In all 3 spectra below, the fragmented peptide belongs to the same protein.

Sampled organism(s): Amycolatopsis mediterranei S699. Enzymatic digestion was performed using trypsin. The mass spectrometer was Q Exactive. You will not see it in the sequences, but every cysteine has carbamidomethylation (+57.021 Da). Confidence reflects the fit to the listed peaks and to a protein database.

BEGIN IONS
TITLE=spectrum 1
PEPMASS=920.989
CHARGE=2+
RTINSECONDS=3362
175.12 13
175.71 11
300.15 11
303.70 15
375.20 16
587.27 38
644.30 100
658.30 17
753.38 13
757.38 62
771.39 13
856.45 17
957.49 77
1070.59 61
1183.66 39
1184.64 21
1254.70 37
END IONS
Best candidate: DATGELALLTVLGPDAER [confident]
Annotation:
175.12,y1+
300.15,internal-GEL
375.20,y3+
587.27,b6+
644.30,y6+
658.30,b7+
753.38,b8-H2O+
757.38,y7+
771.39,b8+
856.45,y8+
957.49,y9+
1070.59,y10+
1183.66,y11+
1254.70,b13+

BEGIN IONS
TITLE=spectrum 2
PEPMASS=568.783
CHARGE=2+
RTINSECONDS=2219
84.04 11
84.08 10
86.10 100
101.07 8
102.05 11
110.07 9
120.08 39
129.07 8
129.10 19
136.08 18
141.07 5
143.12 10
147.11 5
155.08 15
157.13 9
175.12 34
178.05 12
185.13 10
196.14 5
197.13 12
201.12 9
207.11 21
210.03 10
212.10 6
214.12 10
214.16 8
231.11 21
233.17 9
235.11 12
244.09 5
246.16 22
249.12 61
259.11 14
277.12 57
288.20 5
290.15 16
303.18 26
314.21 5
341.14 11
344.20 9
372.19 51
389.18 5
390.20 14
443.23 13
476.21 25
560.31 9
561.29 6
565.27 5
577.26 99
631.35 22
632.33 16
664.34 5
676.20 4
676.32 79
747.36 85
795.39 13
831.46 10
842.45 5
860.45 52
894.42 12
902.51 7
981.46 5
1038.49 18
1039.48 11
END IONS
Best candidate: EFLAVTGEDR [confident]
Annotation:
84.04,immonium E-H2O
86.10,immonium L/I
102.05,a1+
120.08,immonium F
157.13,internal-LA-CO
175.12,y1+
185.13,internal-LA
201.12,internal-VT
249.12,a2+
259.11,b2-H2O+
277.12,b2+
290.15,y2+
372.19,b3-H2O+
390.20,b3+
443.23,b4-H2O+
476.21,y4+
560.31,b5+
577.26,y5+
676.32,y6+
747.36,y7+
860.45,y8+

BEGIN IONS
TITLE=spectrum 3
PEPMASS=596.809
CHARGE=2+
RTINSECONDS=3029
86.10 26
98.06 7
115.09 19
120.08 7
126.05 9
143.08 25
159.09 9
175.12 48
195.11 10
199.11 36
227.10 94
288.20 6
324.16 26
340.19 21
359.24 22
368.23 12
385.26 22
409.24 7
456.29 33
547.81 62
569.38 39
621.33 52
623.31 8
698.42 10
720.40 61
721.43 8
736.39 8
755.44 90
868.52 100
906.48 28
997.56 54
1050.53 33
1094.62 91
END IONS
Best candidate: AAGSWVFDALR [confident]
Annotation:
86.10,immonium L/I
115.09,a2+
120.08,immonium F
143.08,b2+
159.09,immonium W
175.12,y1+
288.20,y2+
359.24,y3+
621.33,y5+
720.40,y6+
906.48,y7+
1050.53,y9+

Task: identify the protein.
Glycine cleavage T protein (RAM_46265, A0A9R0P7C6).

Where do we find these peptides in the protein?
EFLAVTGEDR (52-61), DATGELALLTVLGPDAER (145-162), AAGSWVFDALR (221-231).

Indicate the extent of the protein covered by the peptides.
The coverage comes to 39 of 376 residues, or 10%.